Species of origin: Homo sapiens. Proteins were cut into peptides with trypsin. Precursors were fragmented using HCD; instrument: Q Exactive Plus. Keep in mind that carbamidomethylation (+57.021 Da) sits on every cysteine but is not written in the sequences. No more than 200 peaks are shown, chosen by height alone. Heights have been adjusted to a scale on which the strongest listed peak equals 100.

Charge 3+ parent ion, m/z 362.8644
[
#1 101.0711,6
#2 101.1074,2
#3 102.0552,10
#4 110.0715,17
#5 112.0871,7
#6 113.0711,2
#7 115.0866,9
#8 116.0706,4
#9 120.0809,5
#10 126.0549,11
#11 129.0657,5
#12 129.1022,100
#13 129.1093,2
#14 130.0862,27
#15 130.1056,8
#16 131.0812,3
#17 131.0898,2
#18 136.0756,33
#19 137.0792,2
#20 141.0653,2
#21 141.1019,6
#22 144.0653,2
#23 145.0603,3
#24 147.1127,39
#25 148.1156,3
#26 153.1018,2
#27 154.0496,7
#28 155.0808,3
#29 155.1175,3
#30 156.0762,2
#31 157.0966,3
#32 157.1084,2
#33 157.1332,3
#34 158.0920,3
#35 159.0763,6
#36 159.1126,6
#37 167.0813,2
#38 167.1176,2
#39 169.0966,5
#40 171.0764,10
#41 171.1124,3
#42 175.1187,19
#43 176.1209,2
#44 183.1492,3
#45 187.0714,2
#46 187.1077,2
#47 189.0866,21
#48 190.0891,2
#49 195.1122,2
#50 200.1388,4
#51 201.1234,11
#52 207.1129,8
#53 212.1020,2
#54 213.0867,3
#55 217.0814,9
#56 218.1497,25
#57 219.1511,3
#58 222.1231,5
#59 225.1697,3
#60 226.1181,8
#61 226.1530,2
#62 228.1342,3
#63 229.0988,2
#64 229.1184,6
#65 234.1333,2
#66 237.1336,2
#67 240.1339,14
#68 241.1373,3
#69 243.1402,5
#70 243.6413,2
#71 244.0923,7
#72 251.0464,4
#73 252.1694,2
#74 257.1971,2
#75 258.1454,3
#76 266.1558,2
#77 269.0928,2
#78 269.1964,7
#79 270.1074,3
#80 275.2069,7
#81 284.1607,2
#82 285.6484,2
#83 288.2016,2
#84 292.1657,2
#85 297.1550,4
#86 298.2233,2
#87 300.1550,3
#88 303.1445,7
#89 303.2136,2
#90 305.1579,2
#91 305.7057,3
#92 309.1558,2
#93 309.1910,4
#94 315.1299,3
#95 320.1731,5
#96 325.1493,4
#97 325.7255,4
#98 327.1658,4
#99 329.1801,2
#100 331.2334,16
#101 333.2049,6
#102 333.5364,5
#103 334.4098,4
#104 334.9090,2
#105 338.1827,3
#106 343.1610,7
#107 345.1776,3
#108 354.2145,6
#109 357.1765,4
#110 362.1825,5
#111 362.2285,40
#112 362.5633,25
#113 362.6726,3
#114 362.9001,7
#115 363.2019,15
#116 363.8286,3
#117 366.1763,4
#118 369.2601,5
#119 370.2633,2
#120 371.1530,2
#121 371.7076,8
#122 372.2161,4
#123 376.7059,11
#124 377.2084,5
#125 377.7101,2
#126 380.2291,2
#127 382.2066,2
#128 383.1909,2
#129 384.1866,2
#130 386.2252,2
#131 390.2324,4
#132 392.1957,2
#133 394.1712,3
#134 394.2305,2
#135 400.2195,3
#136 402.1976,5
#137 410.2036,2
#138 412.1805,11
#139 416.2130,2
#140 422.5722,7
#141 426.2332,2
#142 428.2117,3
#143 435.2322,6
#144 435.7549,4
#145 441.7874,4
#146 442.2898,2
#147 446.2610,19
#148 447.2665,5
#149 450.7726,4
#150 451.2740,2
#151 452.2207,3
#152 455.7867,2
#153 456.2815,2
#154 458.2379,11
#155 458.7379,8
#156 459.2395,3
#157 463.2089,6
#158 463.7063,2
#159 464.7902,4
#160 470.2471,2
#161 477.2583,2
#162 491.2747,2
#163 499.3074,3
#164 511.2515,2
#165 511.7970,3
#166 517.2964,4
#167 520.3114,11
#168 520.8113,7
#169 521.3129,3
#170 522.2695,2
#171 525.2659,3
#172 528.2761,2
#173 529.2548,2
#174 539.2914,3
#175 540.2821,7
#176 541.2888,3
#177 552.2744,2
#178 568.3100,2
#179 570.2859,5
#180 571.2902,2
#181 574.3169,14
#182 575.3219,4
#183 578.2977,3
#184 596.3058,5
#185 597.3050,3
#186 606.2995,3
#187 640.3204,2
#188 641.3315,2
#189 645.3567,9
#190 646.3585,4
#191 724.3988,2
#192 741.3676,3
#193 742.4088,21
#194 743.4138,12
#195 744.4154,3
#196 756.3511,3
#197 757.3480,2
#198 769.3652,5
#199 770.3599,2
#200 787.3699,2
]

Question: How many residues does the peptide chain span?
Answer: The peptide is 11 residues long.

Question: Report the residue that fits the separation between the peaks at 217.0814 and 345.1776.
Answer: The spacing comes out at 128.0962. That corresponds to lysine (K), residue mass 128.0950.

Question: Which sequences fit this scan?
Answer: SEKPAGADLAK, 0.99

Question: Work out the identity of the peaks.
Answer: 147.11 = y1, 218.15 = y2, 331.23 = y3, 446.26 = y4, 517.30 = y5, 574.32 = y6, 645.36 = y7, 742.41 = y8, 371.71 = y8++, 435.75 = y9++, 217.08 = b2, 345.18 = b3, 570.29 = b6, 285.65 = b6++, 756.35 = b8, 129.10 = y1-H2O, 130.09 = y1-NH3, 200.14 = y2-H2O, 201.12 = y2-NH3, 724.40 = y8-H2O, 491.27 = y10-H2O++, 327.17 = b3-H2O, 552.27 = b6-H2O, 189.09 = a2, 226.12 = internal PAG, 244.09 = internal GAD, 297.16 = internal PAGA, 300.16 = internal ADL, 315.13 = internal AGAD, 354.21 = internal KPAG, 357.18 = internal GADL, 412.18 = internal PAGAD, 426.23 = internal EKPA, 525.27 = internal PAGADL, 101.11 = imm K, 102.06 = imm E, 130.11 = y1-H2O isotope, 131.09 = y1-NH3 isotope, 148.12 = y1 isotope, 190.09 = a2 isotope, 219.15 = y2 isotope, 447.27 = y4 isotope, 571.29 = b6 isotope, 575.32 = y6 isotope, 646.36 = y7 isotope, 743.41 = y8 isotope, 744.42 = y8 2nd isotope, 757.35 = b8 isotope

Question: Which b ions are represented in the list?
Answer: b2, b3, b6 and b8.

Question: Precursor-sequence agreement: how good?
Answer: The mass error is -0.3 ppm, as the calculated m/z is 362.8645.